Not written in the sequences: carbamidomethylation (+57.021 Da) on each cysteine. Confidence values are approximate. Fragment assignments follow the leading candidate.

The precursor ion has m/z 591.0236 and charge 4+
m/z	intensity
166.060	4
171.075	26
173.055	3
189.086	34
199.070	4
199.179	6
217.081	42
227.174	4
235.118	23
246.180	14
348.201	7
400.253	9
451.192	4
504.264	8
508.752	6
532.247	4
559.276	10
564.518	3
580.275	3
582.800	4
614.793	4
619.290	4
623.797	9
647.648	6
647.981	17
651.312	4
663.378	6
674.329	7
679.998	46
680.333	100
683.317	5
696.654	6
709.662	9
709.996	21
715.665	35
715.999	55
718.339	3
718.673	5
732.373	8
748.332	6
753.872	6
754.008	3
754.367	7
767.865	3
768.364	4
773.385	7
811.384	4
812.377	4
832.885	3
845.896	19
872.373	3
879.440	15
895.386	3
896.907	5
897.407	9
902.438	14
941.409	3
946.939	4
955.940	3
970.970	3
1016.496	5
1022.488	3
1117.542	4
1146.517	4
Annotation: -
Possible sequences: no reliable match
Neutral mass: 2360.065 Da

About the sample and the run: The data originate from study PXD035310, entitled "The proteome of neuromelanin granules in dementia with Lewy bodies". The material is from Homo sapiens. The protease here was trypsin. The measurements used Orbitrap Fusion Lumos as the mass spectrometer and HCD for fragmentation.